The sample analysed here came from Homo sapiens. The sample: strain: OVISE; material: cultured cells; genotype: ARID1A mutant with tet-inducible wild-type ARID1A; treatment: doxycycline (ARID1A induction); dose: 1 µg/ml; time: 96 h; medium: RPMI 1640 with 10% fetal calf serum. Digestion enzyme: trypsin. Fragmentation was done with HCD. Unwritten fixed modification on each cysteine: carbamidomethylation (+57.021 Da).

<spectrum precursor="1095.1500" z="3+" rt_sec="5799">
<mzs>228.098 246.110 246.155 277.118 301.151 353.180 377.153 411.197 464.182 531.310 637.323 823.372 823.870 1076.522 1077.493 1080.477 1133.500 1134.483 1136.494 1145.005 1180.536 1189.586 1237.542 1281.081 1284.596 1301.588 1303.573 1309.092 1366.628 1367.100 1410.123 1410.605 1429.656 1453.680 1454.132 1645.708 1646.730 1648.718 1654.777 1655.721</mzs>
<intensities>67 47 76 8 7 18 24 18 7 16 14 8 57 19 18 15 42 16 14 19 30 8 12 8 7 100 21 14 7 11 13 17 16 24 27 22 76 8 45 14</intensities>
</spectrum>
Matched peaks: 246.155: y2 +AR | 1133.500: y11 | 1301.588: y13 +PA | 1080.477: y21(2+) | 1145.005: y22(2+) +E | 1180.536: y23(2+) +A | 1309.092: y26(2+) +GSL | 1366.628: y27(2+) +D | 1410.123: y28(2+) +S | 246.110: b3 +SSA | 377.153: b4 +M | 464.182: b5 +S | 1136.494: y22-17(2+) | 228.098: b3-18
Proposed peptide: SSAMSSDGSLAENGVMAEEKPAPQMNGSTGDAR isolated at M+1 - 90%
PTMs: none
Calculated monoisotopic mass: 3281.4235 Da
Intensity explained: 48%
Bonds covered: 11 of 32
Organism: Homo sapiens
Order not shown by the fragments: S1-A3, G8-L10, N13-K20, P21-A22, P23-D31, A32-R33